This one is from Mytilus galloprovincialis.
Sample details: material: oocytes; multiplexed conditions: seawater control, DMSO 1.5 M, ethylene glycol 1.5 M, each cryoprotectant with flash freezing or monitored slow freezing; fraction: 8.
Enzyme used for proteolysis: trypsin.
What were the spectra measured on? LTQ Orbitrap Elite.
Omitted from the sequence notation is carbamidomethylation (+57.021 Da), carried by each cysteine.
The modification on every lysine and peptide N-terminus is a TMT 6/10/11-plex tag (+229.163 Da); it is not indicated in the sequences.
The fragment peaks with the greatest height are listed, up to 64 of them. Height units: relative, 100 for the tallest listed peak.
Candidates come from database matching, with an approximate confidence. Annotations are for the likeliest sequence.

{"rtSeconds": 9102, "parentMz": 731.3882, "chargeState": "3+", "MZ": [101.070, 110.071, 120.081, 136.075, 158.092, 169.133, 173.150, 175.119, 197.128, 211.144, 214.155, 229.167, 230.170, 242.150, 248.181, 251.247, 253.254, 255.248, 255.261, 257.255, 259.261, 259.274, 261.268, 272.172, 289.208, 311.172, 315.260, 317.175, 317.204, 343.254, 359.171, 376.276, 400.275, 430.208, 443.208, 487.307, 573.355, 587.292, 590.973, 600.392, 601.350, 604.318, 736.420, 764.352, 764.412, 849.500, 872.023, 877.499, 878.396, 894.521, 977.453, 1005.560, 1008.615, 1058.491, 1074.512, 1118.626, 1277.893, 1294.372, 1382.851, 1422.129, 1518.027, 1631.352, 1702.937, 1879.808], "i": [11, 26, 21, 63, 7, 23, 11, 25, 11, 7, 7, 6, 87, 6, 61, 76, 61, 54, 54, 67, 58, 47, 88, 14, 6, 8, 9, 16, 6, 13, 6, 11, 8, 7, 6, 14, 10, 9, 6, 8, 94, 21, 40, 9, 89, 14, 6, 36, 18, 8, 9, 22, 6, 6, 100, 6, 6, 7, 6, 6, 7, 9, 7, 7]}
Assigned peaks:
| m/z | ion |
|---|---|
| 175.119 | y1 +R |
| 604.318 | y5 |
| 764.352 | y6 +C |
| 878.396 | y7 +N |
| 977.453 | y8 +V |
| 1074.512 | y9 +P |
| 343.254 | b1 +L |
| 400.275 | b2 +G |
| 487.307 | b3 +S |
| 601.350 | b4 +N |
| 764.412 | b5 +Y |
| 877.499 | b6 +L |
| 1005.560 | b7 +Q |
| 158.092 | y1-NH3 |
| 587.292 | y5-NH3 |
| 315.260 | a1 |
| 573.355 | a4 |
| 736.420 | a5 |
| 849.500 | a6 |
| 311.172 | internal PVN |
| 359.171 | internal PFN |
| 430.208 | internal PFNA |
| 101.070 | imm Q |
| 120.081 | imm F |
| 136.075 | imm Y |
| 230.170 | whole tag |
Leading candidate: LGSNYLQIPVNCPFNAR (confidence 0.99)
Chemical formula: C95[13C]4H155N26[15N]O27S
Bonds covered: 13 of 16
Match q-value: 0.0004
Protein match: Catalase (MGAL_10B010952, A0A8B6BJ32)
Residues: 362-378
Neutral mass: 2191.143 Da